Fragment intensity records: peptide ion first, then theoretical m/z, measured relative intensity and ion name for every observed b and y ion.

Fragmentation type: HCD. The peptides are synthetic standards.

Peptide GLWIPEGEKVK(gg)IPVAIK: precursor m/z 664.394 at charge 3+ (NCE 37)
(147.1128,42) y1 / (171.1128,17) b2 / (260.1969,28) y2 / (331.2340,40) y3 / (357.1921,82) b3 / (430.3024,4) y4 / (470.2762,6) b4 / (527.3552,79) y5 / (555.3739,6) y9²⁺ / (640.4392,16) y6 /
(648.4059,24) y11²⁺ / (712.9272,11) y12²⁺ / (761.4536,100) y13²⁺ / (817.9956,11) y14²⁺ / (866.4932,2) b15²⁺ / (882.5771,12) y7 / (981.6455,18) y8 / (1109.7405,11) y9 / (1295.8046,9) y11 / (1424.8472,3) y12 /
(1521.8999,3) y13

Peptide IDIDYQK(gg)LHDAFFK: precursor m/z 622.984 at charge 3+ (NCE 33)
(147.1128,33) y1 / (229.1183,81) b2 / (294.1812,44) y2 / (342.2024,6) b3 / (441.2496,15) y3 / (457.2293,5) b4 / (512.2867,27) y4 / (560.3009,14) y8²⁺ / (624.3302,9) y9²⁺ / (627.3137,24) y5 /
(705.8619,61) y10²⁺ / (763.3754,83) y11²⁺ / (764.3726,61) y6 / (819.9174,57) y12²⁺ / (877.4567,100) y7 / (1119.5946,40) y8 / (1247.6531,10) y9 / (1525.7434,9) y11

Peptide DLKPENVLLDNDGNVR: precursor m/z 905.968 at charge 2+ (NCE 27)
(175.1190,3) y1 / (229.1183,2) b2 / (274.1874,1) y2 / (357.2133,6) b3 / (445.2518,16) y4 / (454.2660,1) b4 / (560.2787,1) y5 / (583.3086,3) b5 / (674.3217,16) y6 / (697.3515,2) b6 /
(727.8654,30) y13²⁺ / (789.3486,14) y7 / (791.9128,37) y14²⁺ / (796.4199,8) b7 / (848.4548,29) y15²⁺ / (902.4326,16) y8 / (909.5040,4) b8 / (1015.5167,27) y9 / (1022.5881,3) b9 / (1114.5851,6) y10 /
(1137.6150,5) b10 / (1228.6281,8) y11 / (1357.6707,4) y12 / (1366.6849,4) b12 / (1454.7234,100) y13

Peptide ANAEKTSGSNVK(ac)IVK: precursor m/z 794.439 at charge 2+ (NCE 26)
(147.1128,6) y1 / (186.0873,8) b2 / (246.1812,10) y2 / (257.1244,12) b3 / (386.1670,37) b4 / (514.2620,7) b5 / (601.8588,37) y11²⁺ / (615.3097,54) b6 / (666.3801,10) y12²⁺ / (701.8986,25) y13²⁺ /
(886.5356,21) y8 / (973.5677,50) y9 / (1059.5065,23) b11 / (1074.6154,100) y10 / (1229.6121,8) b12

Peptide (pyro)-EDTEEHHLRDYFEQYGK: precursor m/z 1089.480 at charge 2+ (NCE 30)
(147.1128,19) y1 / (204.1343,32) y2 / (367.1976,54) y3 / (495.2562,27) y4 / (624.2988,23) y5 / (723.2580,27) b6 / (777.8340,23) b12²⁺ / (796.8839,43) y12²⁺ / (842.3553,52) b13²⁺ / (860.3170,26) b7 /
(861.4052,18) y13²⁺ / (906.3846,100) b14²⁺ / (934.4305,27) y7 / (976.4503,42) y15²⁺ / (987.9163,55) b15²⁺ / (1016.4270,43) b16²⁺ / (1205.5586,23) y9 / (1244.5291,31) b10 / (1683.7034,25) b13

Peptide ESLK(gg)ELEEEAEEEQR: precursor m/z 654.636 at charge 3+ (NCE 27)
(175.1190,22) y1 / (217.0819,12) b2 / (303.1775,38) y2 / (330.1660,2) b3 / (345.6563,3) y5²⁺ / (381.1748,9) y6²⁺ / (407.7189,1) b6²⁺ / (432.2201,46) y3 / (445.6961,2) y7²⁺ / (472.2402,2) b7²⁺ /
(510.2174,3) y8²⁺ / (536.7615,3) b8²⁺ / (561.2627,96) y4 / (572.3038,7) b4 / (574.7388,1) y9²⁺ / (601.2828,3) b9²⁺ / (631.2808,2) y10²⁺ / (636.8013,2) b10²⁺ / (690.3053,99) y5 / (701.3464,7) b5 /
(761.3424,100) y6 / (814.4305,8) b6 / (816.8710,8) y12²⁺ / (890.3850,39) y7 / (943.4731,9) b7 / (1019.4276,26) y8 / (1072.5157,7) b8 / (1148.4702,9) y9 / (1201.5582,3) b9 / (1261.5543,3) y10 /
(1272.5955,2) b10 / (1390.5968,2) y11

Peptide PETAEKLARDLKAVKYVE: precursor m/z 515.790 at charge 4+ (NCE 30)
(148.0604,50) y1 / (227.1026,22) b2 / (247.1288,8) y2 / (328.1503,7) b3 / (399.1874,4) b4 / (418.7475,7) y7²⁺ / (451.5893,18) b12³⁺ / (475.2895,58) y8²⁺ / (511.6435,7) y13³⁺ / (528.2300,6) b5 /
(538.2871,8) y4 / (550.9894,12) b15³⁺ / (556.2908,100) b10²⁺ / (578.3367,8) y15³⁺ / (605.3439,18) b16³⁺ / (612.0193,50) y16³⁺ / (637.3555,10) y5 / (638.3667,35) b17³⁺ / (646.3721,8) y11²⁺ / (655.0334,35) y17³⁺ /
(676.8802,8) b12²⁺ / (702.9141,11) y12²⁺ / (708.3926,31) y6

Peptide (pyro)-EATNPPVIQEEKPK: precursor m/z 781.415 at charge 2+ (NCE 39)
(147.1128,17) y1 / (183.0764,19) b2 / (244.1656,100) y2 / (284.1241,22) b3 / (372.2605,21) y3 / (398.1670,33) b4 / (436.2478,1) y7²⁺ / (495.2198,8) b5 / (501.3031,13) y4 / (534.3084,20) y9²⁺ /
(582.8348,42) y10²⁺ / (630.3457,14) y5 / (758.4043,16) y6 / (871.4883,27) y7 / (970.5568,9) y8 / (1067.6095,33) y9 / (1164.6624,19) y10

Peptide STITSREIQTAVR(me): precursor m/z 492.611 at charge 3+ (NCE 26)
(189.0870,13) b2 / (189.1346,2) y1 / (288.2030,1) y2 / (302.1711,1) b3 / (359.2401,2) y3 / (403.2187,1) b4 / (460.2878,10) y4 / (493.7907,2) y8²⁺ / (537.3067,22) y9²⁺ / (587.8306,100) y10²⁺ /
(644.3726,92) y11²⁺ / (694.8964,3) y12²⁺ / (775.3945,3) b7 / (888.4785,2) b8

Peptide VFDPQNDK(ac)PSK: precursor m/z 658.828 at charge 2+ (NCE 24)
(147.1128,2) y1 / (234.1448,1) y2 / (247.1441,21) b2 / (331.1976,19) y3 / (362.1711,32) b3 / (429.7194,1) y7²⁺ / (478.2458,100) y8²⁺ / (501.3031,7) y4 / (535.7593,42) y9²⁺ / (587.2824,1) b5 /
(609.2935,7) y10²⁺ / (616.3301,4) y5 / (701.3253,1) b6 / (730.3730,9) y6 / (816.3522,2) b7 / (858.4316,4) y7 / (955.4843,65) y8 / (986.4578,7) b8 / (1070.5112,43) y9 / (1217.5797,4) y10

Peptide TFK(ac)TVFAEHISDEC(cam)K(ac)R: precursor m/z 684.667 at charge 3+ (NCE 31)
(175.1190,12) y1 / (249.1234,16) b2 / (345.2245,2) y2 / (419.2289,29) b3 / (505.2551,10) y3 / (520.2766,3) b4 / (543.7535,30) y8²⁺ / (608.2748,10) y9²⁺ / (634.2977,22) y4 / (643.7933,21) y10²⁺ /
(717.3275,52) y11²⁺ / (749.3246,15) y5 / (766.8618,45) y12²⁺ / (817.3856,98) y13²⁺ / (836.3567,94) y6 / (902.4384,100) y14²⁺ / (949.4407,57) y7 / (1086.4996,40) y8 / (1215.5422,17) y9 / (1286.5793,19) y10 /
(1433.6478,13) y11

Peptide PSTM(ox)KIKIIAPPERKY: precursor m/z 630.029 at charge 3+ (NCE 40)
(182.0812,25) y1 / (185.0921,14) b2 / (286.1397,6) b3 / (310.1761,5) y2 / (346.6899,11) y5²⁺ / (395.2163,28) y6²⁺ / (401.7282,7) b7²⁺ / (430.7349,1) y7²⁺ / (433.1751,8) b4 / (458.2702,7) b8²⁺ /
(466.2773,16) y3 / (561.2701,10) b5 / (595.3198,6) y4 / (674.3542,9) b6 / (692.3726,67) y5 / (789.4254,100) y6 / (802.4492,4) b7 / (860.4625,50) y7 / (915.5332,2) b8 / (973.5466,27) y8 /
(1086.6306,10) y9 / (1214.7256,6) y10 / (1327.8097,1) y11